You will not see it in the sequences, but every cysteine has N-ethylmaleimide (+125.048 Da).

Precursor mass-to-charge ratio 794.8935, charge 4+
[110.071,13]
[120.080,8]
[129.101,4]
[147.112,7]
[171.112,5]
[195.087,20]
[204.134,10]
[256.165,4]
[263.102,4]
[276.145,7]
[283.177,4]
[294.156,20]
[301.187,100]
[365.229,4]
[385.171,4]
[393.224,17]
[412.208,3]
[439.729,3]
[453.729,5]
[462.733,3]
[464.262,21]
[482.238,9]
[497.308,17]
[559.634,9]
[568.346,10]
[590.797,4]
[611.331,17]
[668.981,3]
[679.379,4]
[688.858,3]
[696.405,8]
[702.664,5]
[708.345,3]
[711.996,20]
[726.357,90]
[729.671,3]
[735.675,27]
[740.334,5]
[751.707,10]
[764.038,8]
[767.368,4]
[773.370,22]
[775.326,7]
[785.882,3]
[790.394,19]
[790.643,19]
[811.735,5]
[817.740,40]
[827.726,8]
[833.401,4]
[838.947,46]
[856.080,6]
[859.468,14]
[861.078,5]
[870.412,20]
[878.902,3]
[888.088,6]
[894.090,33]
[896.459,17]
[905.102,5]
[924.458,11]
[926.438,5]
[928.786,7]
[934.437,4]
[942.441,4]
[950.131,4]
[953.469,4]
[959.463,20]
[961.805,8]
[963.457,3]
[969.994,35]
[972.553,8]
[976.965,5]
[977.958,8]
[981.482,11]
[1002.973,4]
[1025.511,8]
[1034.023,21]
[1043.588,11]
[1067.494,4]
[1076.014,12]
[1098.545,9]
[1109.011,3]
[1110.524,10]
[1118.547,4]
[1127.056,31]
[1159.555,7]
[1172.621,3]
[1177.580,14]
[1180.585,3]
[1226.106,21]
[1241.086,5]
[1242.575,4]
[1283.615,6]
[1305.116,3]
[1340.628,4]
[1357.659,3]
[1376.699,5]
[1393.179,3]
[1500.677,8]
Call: HGVVAFDPTGEQFDPNRHEALYQAPVPGK - confident
Molecular formula: C143H210N40O43
Theoretical neutral mass: 3175.5475 Da
Mass error: -0.8 ppm
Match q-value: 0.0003
Order not shown by the fragments: H1-G2, P15-R17
Peak annotations: immonium H = 110.071; immonium F = 120.080; y1-H2O = 129.101; y1 = 147.112; VA internal = 171.112; b2 = 195.087; y2 = 204.134; GVV internal = 256.165; FD internal = 263.102; b3-H2O = 276.145; y3-H2O = 283.177; b3 = 294.156; y3 = 301.187; a4 = 365.229; PTGE internal = 385.171; b4 = 393.224; b8²⁺ = 412.208; b9-H2O²⁺ = 453.729; b9²⁺ = 462.733; b5 = 464.262; b10-H2O²⁺ = 482.238; y5 = 497.308; y15³⁺ = 559.634; y6 = 568.346; b6 = 611.331; b18³⁺ = 668.981; y7-NH3 = 679.379; y7 = 696.405; b7-H2O = 708.345; b19³⁺ = 711.996; b7 = 726.357; b20³⁺ = 735.675; y20³⁺ = 751.707; b21³⁺ = 773.370; prec-H2O⁴⁺ = 790.394; prec-NH3⁴⁺ = 790.643; y22³⁺ = 817.740; b22³⁺ = 827.726; y15²⁺ = 838.947; y23³⁺ = 856.080; y8 = 859.468; b23³⁺ = 870.412; b24³⁺ = 894.090; y16²⁺ = 896.459; y24³⁺ = 905.102; b9 = 924.458; b25³⁺ = 926.438; y25³⁺ = 928.786; b17²⁺ = 934.437; b26³⁺ = 959.463; y26³⁺ = 961.805; y17²⁺ = 969.994; y9 = 972.553; b10 = 981.482; b18²⁺ = 1002.973; y18-NH3²⁺ = 1025.511; y18²⁺ = 1034.023; y10 = 1043.588; b19²⁺ = 1067.494; y19²⁺ = 1098.545; b11 = 1110.524; y20-NH3²⁺ = 1118.547; y20²⁺ = 1127.056; b21²⁺ = 1159.555; y11 = 1172.621; y21²⁺ = 1177.580; y22²⁺ = 1226.106; b22²⁺ = 1241.086; y23²⁺ = 1283.615; b23²⁺ = 1305.116; b24²⁺ = 1340.628; b14 = 1500.677

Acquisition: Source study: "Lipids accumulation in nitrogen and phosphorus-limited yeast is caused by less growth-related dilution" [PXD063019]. Species in the dataset: Yarrowia lipolytica and Rhodotorula toruloides. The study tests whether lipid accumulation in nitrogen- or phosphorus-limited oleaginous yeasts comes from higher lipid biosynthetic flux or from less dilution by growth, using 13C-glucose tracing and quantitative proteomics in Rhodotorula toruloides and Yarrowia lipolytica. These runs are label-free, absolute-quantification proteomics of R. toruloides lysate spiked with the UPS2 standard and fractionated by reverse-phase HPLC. Recorded for this sample: strain: IFO0880; material: cells; method: label-free data-dependent acquisition, Orbitrap Fusion Lumos. The sample was digested using trypsin. Fragmentation mode: HCD.